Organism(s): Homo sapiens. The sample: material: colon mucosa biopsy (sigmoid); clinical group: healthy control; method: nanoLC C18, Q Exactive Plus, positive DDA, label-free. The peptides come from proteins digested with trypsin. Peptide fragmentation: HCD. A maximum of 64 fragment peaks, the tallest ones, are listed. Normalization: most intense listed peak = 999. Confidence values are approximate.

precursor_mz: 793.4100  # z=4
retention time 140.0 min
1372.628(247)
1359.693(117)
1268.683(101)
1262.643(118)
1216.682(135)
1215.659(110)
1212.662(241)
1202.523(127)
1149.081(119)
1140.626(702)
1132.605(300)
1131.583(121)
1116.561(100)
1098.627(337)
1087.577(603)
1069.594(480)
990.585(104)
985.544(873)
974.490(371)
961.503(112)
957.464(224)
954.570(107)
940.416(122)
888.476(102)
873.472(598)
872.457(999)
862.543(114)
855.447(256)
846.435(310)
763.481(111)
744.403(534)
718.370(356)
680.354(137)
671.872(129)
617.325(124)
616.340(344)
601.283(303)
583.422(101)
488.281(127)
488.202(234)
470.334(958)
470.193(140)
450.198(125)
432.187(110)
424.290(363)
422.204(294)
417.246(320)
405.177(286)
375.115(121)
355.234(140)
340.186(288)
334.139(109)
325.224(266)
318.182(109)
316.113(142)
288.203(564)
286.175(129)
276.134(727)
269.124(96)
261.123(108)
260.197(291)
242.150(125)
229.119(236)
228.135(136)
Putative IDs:
#1 AASGYPVKVPLEVQEADEAKLQQTEAELR picked at isotope +1 60%
#2 AASGYPVKVPLEVQ(+0.98)EADEAKLQQTEAELR 30%
Either deamidation, or the instrument picked a heavier isotope.
Protein: Valine--tRNA ligase (VARS1, P26640)
Residues: 1223-1251
Marked peaks, taking the likeliest candidate: 269.124 is b4-H2O; 288.203 is y2; 316.113 is int EAD; 325.224 is int PVK; 340.186 is int PLE; 405.177 is int SGYP; 417.246 is y3; 422.204 is a5; 424.290 is int PVKV; 432.187 is b5-H2O; 450.198 is b5; 488.281 is y4; 617.325 is y5; 718.370 is y6; 846.435 is y7; 873.472 is b9; 957.464 is y8-NH3; 974.490 is y8; 1087.577 is y9; 1149.081 is y20 2+; 1212.662 is b12; 1215.659 is y10; 1262.643 is y22 2+; 1268.683 is y11-H2O
Apparently also in the isolation window: LDSGDLLQQAQEIR (2+), giving 229.119 is b2; 601.283 is b6; 616.340 is y5; 744.403 is y6; 872.457 is y7; 985.544 is y8; 1098.627 is y9